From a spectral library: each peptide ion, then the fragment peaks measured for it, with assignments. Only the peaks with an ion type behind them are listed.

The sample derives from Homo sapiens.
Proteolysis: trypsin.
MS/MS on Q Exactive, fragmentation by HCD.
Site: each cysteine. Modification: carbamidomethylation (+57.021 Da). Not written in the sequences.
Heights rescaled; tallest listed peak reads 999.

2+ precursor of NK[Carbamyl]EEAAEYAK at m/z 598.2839
84.045 <28> imm. E-H2O
84.081 <509> imm. K-NH3
87.056 <94> a1
102.055 <91> imm. E
129.102 <588> y1-H2O
130.086 <57> y1-NH3
136.076 <68> imm. Y
147.113 <173> y1
200.139 <28> y2-H2O
218.150 <102> y2
269.124 <306> b2-NH3
286.151 <339> b2
381.213 <174> y3
398.167 <107> b3-NH3
415.194 <57> b3
510.255 <135> y4
541.263 <47> y9++
581.296 <205> y5
652.330 <340> y6
763.362 <70> y7-H2O
781.373 <474> y7
892.410 <117> y8-H2O
910.415 <999> y8
1064.497 <60> y9-NH3
Chance of being right: 90%